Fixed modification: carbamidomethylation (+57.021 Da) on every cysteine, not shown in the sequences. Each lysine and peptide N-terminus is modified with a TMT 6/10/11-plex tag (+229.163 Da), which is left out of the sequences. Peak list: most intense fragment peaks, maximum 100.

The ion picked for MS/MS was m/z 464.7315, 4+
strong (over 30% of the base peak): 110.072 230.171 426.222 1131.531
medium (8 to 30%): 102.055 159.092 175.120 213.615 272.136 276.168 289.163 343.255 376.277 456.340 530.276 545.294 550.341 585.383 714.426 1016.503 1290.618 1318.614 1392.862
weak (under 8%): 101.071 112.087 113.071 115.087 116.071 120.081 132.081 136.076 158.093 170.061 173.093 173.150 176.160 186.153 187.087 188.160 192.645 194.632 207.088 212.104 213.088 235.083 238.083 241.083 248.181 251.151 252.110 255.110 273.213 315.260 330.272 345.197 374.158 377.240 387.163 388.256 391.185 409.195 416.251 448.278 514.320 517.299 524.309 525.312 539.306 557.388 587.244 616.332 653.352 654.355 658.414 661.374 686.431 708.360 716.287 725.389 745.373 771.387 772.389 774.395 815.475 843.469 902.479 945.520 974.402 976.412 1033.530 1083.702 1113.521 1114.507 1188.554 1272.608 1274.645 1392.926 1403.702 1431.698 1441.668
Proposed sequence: WEAERDDWLHNR
Posterior probability: 99%
Theoretical neutral mass: 1854.8964 Da
Mass error: +0.2 ppm
Matched intensity: 58%
Bonds covered: 10 of 11
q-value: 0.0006
Protein: CCAAT/enhancer-binding protein zeta (CEBPZ, Q03701)
Protein positions: 1015-1026
Species: Homo sapiens
Neutral mass: 1854.897 Da
Residues whose order the peaks leave open: R5-D6
Fragment assignments:
* 1131.531 = b7+
* 110.072 = imm. H
* 426.222 = y3+
* 230.171 = cleaved tag
* 175.120 = y1+
* 159.092 = imm. W
* 289.163 = y2+
* 102.055 = imm. E
* 213.615 = y3++
* 1016.503 = b6+
* 272.136 = y2-NH3+
* 545.294 = b2+
* 539.306 = y4+
* 409.195 = y3-NH3+
* 416.251 = b1+
* 252.110 = HN internal
* 158.093 = y1-NH3+
* 616.332 = b3+
* 112.087 = imm. R-NH3
* 745.373 = b4+
* 251.151 = LH internal
* 387.163 = RDD internal
* 725.389 = y5+
* 517.299 = a2+
* 388.256 = a1+
* 1113.521 = b7-H2O+
* 708.360 = y5-NH3+
* 1114.507 = b7-NH3+

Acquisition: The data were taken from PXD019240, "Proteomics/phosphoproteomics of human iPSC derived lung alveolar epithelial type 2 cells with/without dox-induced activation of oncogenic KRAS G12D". Sample species: Homo sapiens. The sample: strain: iPSC line with NKX2-1 GFP and SFTPC tdTomato reporters; material: iPSC-derived alveolar epithelial type 2 cells; genotype: doxycycline-inducible KRAS G12D in AAVS1; extract: whole proteome; tmt mix: doxycycline vs vehicle. For digestion, trypsin was used. Which instrument? Q Exactive HF-X. Multiply charged fragments may be listed at their singly charged m/z, since the data were charge-deconvoluted.